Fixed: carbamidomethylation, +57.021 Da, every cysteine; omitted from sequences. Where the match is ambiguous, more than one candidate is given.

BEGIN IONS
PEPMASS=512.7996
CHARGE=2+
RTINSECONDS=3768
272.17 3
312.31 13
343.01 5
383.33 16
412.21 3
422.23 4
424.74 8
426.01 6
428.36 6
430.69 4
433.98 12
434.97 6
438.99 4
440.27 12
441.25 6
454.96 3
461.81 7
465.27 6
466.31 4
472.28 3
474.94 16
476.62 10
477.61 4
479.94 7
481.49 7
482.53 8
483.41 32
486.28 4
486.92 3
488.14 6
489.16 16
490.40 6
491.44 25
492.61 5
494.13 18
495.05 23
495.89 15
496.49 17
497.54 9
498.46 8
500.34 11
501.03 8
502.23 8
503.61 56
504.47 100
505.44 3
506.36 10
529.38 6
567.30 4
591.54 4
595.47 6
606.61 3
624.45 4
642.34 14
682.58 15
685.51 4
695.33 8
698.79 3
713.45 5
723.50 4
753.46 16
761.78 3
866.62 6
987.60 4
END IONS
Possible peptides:
- SALASVLAMR[+6.0201] (0.99)
PTMs: a heavy SILAC label on R10; Elemental formula: C37[13C]6H79N13O13S; Mass error: +0.4 ppm; Share of listed intensity explained: 28%; Bonds covered: 7 of 9; Protein match: Protein PML (Pml, Q60953); Protein's organism: Mus musculus; Residues whose order the peaks leave open: S1-A2, M9-R10
Fragment matches: 272.17 = b_3, 312.31 = y_2, 383.33 = y_3, 433.98 = y_8++, 496.49 = y_4, 503.61 = precursor-H2O++, 529.38 = b_6, 595.47 = y_5, 624.45 = b_7-H2O, 642.34 = b_7, 682.58 = y_6, 713.45 = b_8, 753.46 = y_7, 866.62 = y_8

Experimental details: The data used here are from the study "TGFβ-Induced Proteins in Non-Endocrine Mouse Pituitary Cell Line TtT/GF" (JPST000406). Origin (species): Mus musculus. The sample: strain: TtT/GF; material: cultured cells; silac mix: vehicle (light) and SB431542 TGFβ receptor I inhibitor (heavy); fraction: fraction 19. Proteins were digested with trypsin. Instrument for these spectra: LTQ Orbitrap. Fragment m/z values are accurate only to about 0.5.